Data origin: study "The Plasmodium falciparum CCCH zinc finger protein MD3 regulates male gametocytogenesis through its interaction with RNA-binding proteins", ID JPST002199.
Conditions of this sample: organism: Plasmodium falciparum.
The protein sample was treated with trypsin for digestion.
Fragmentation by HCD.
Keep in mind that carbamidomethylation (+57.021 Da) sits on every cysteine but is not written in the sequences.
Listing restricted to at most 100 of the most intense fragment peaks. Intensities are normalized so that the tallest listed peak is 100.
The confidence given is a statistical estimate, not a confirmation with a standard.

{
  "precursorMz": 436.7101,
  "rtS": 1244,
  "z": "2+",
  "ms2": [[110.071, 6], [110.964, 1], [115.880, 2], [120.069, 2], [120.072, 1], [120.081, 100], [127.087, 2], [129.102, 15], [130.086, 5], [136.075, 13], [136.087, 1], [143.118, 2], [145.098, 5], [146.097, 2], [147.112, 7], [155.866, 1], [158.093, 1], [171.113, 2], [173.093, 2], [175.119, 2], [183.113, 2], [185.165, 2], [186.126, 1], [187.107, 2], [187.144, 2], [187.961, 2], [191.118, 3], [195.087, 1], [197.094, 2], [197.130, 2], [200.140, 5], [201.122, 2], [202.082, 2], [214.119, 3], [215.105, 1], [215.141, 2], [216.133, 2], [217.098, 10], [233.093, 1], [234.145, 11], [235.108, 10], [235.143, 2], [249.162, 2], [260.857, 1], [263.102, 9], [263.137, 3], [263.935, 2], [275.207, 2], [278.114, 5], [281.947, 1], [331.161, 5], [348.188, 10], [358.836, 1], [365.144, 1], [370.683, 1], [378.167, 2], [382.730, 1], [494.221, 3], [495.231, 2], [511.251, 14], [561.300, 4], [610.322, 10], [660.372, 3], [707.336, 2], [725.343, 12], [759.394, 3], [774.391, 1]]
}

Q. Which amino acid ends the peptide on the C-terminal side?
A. Residue: lysine (K).

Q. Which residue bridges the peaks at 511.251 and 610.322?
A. The spacing of 99.071 matches valine (V), whose residue mass is 99.068.

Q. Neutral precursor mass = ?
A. 871.406 Da, from (m/z − 1.00728) × 2.

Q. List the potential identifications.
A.
1. FDVYNSK [very strong, 99%]

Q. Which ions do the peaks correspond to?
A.
* 120.081 = immonium F
* 129.102 = y1-H2O
* 130.086 = y1-NH3
* 136.075 = immonium Y
* 147.112 = y1
* 202.082 = int. NS
* 216.133 = y2-H2O
* 234.145 = y2
* 235.108 = a2
* 235.143 = int. VY-CO
* 263.102 = b2
* 263.137 = int. VY
* 278.114 = int. YN
* 331.161 = y3-NH3
* 348.188 = y3
* 365.144 = int. YNS
* 378.167 = int. DVY
* 494.221 = y4-NH3
* 511.251 = y4
* 610.322 = y5
* 707.336 = y6-H2O
* 725.343 = y6

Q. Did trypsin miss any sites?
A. No site was missed.

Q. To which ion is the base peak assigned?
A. The m/z 120.081 peak is immonium F, meaning the immonium ion of phenylalanine.